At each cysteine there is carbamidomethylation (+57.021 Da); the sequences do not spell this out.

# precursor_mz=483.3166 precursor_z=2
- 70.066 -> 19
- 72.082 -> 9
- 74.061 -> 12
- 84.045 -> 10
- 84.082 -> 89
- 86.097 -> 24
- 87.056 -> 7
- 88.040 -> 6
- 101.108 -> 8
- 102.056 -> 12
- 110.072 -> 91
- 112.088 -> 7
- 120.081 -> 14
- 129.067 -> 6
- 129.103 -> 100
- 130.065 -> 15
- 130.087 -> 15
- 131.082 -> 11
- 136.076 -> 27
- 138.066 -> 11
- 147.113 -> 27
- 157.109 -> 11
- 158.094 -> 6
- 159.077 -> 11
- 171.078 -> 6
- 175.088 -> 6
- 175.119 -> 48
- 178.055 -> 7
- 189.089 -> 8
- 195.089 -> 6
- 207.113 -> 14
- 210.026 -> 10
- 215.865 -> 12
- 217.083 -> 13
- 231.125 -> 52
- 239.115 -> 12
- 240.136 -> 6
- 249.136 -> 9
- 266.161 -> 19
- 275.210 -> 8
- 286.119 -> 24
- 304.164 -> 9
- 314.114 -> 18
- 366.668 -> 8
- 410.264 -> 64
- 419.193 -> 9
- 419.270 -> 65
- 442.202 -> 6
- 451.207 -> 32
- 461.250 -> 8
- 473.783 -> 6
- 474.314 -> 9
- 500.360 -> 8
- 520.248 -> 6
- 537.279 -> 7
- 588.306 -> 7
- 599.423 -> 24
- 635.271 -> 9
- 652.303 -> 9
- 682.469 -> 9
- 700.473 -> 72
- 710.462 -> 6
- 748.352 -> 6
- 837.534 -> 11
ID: KHTVVLIR
Estimated confidence: 99%
Alternative assignments: none close
Modified residues: none
Elemental formula: C44H80N14O10
Calculated mass: 964.6182 Da
Error: +0.5 ppm
Explained intensity: 49%
From protein: Phosphoglycerate mutase (Esi_0254_0031, D8LJG3)
Position in protein: 32-39
Protein's organism: Ectocarpus siliculosus
Neutral mass: 964.619 Da
Specificity: one end was not made by the enzyme
Peak labels:
- 70.066 -> 19 ?
- 72.082 -> 9 imm. V
- 74.061 -> 12 imm. T
- 84.045 -> 10 ?
- 84.082 -> 89 imm. K-NH3
- 86.097 -> 24 imm. L/I
- 87.056 -> 7 ?
- 88.040 -> 6 ?
- 101.108 -> 8 a(1)
- 102.056 -> 12 ?
- 110.072 -> 91 imm. H
- 112.088 -> 7 imm. R-NH3
- 120.081 -> 14 ?
- 129.067 -> 6 ?
- 129.103 -> 100 ?
- 130.065 -> 15 ?
- 130.087 -> 15 ?
- 131.082 -> 11 ?
- 136.076 -> 27 ?
- 138.066 -> 11 ?
- 147.113 -> 27 ?
- 157.109 -> 11 y(1)-H2O
- 158.094 -> 6 y(1)-NH3
- 159.077 -> 11 ?
- 171.078 -> 6 ?
- 175.088 -> 6 ?
- 175.119 -> 48 y(1)
- 178.055 -> 7 ?
- 189.089 -> 8 ?
- 195.089 -> 6 ?
- 207.113 -> 14 ?
- 210.026 -> 10 ?
- 215.865 -> 12 ?
- 217.083 -> 13 ?
- 231.125 -> 52 ?
- 239.115 -> 12 ?
- 240.136 -> 6 ?
- 249.136 -> 9 b(2)-NH3
- 266.161 -> 19 b(2)
- 275.210 -> 8 ?
- 286.119 -> 24 ?
- 304.164 -> 9 ?
- 314.114 -> 18 ?
- 366.668 -> 8 ?
- 410.264 -> 64 y(7)-H2O²⁺
- 419.193 -> 9 ?
- 419.270 -> 65 y(7)²⁺
- 442.202 -> 6 ?
- 451.207 -> 32 ?
- 461.250 -> 8 ?
- 473.783 -> 6 ?
- 474.314 -> 9 parent-H2O²⁺
- 500.360 -> 8 y(4)
- 520.248 -> 6 ?
- 537.279 -> 7 ?
- 588.306 -> 7 ?
- 599.423 -> 24 y(5)
- 635.271 -> 9 ?
- 652.303 -> 9 ?
- 682.469 -> 9 y(6)-H2O
- 700.473 -> 72 y(6)
- 710.462 -> 6 ?
- 748.352 -> 6 ?
- 837.534 -> 11 y(7)

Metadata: Species of origin: Ectocarpus siliculosus. Recorded for this sample: strain: Ec32; material: histones from isolated nuclei; extract: acid-extracted histones, SDS-PAGE gel band, protease digest. Protease for the digest: trypsin. Spectra from Q Exactive HF-X, fragmentation method HCD.